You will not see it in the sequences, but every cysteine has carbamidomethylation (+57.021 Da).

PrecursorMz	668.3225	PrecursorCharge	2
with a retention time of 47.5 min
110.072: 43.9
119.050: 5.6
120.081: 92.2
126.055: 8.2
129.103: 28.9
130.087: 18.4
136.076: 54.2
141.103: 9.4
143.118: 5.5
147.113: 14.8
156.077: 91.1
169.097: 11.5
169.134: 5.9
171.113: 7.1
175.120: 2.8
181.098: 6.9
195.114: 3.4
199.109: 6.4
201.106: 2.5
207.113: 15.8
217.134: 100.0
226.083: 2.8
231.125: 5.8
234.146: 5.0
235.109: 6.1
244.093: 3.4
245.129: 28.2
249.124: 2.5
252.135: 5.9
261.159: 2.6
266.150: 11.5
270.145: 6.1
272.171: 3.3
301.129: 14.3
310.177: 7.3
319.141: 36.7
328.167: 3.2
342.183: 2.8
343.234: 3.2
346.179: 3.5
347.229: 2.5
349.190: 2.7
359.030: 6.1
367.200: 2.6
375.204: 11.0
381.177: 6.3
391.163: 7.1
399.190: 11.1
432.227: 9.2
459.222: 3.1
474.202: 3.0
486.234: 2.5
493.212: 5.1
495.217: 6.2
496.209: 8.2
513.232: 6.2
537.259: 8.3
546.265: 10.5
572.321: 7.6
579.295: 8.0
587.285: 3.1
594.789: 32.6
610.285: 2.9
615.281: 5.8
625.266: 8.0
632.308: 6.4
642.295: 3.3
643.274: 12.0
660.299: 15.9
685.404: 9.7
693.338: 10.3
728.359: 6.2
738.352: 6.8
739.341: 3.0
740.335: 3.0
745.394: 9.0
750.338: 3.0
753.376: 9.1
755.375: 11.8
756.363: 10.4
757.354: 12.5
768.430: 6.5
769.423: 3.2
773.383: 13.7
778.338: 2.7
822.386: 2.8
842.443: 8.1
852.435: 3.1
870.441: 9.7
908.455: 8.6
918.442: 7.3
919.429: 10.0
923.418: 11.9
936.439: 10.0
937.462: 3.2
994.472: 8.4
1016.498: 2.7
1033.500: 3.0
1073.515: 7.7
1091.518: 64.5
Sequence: FPPATENFLYH, almost certain
Modified residues: none
Molecular formula: C65H86N14O17
Calculated mass: 1334.6295 Da
Matched intensity: 64%
Bonds covered: 9 of 10
Precursor neutral mass: 1334.630 Da
Identified fragments:
110.072	immonium H
120.081	immonium F
136.076	immonium Y
141.103	internal PA-28
156.077	y1
169.097	internal PA
195.114	internal PP
217.134	a2
226.083	internal EN-18
244.093	internal EN
245.129	b2
252.135	internal PAT-18
261.159	internal FL
266.150	internal PPA
270.145	internal PAT
301.129	y2-18
319.141	y2
342.183	b3
367.200	internal PPAT
375.204	internal NFL
391.163	internal ENF
399.190	internal PATE
432.227	y3
513.232	internal PATEN
537.259	y9-18^2+
546.265	y9^2+
579.295	y4
594.789	y10^2+
610.285	internal PPATEN
660.299	internal PATENF
693.338	y5
739.341	b7-18
740.335	b7-17
757.354	b7
822.386	y6
994.472	y8
1073.515	y9-18
1091.518	y9

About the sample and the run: Sample source (organism): Homo sapiens. The technique used to fragment the peptides was HCD.